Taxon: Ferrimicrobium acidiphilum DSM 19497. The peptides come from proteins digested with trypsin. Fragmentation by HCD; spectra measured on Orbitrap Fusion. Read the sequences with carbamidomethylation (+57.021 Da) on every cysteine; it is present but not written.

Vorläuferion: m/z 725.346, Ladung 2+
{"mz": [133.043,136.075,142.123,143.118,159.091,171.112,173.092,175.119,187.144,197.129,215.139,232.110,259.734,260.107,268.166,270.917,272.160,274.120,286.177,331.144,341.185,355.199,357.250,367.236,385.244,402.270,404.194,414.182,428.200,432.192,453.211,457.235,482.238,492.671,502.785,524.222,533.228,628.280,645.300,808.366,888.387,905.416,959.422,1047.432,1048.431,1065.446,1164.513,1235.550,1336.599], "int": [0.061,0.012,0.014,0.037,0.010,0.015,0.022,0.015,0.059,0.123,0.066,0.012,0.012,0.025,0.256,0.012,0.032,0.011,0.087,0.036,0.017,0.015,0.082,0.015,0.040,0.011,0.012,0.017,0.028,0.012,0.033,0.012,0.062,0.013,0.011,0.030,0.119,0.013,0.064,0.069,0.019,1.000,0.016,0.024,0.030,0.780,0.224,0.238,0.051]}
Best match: ITAVCPYYGYSR (0.99)
Modified residues: only the fixed ones; Chemical formula: C66H96N16O19S; Bond coverage: 9 of 11; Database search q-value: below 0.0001; Taxon: Ferrimicrobium acidiphilum; Precursor neutral mass: 1448.677 Da; Stretches of unproven order: G9-S11
Peak labels: 905.416 y7, 1065.446 y8, 268.166 b3-H2O, 1235.550 y10, 1164.513 y9, 197.129 b2-H2O, 533.228 y8^2, 286.177 b3, 357.250 a4, 808.366 y6, 215.139 b2, 645.300 y5, 482.238 y4, 133.043 C(cam) immonium, 187.144 a2, 1336.599 y11, 385.244 b4, 143.118 internal AV-CO, 331.144 internal AVC, 453.211 y7^2, 272.160 internal TAV, 1048.431 y8-H2O+i, 524.222 y8-H2O^2, 260.107 internal VC, 1047.432 y8-H2O, 173.092 internal TA, 888.387 y7-NH3, 367.236 b4-H2O, 175.119 y1, 171.112 internal AV, 232.110 internal VC-CO, 136.075 Y immonium, 432.192 internal TAVC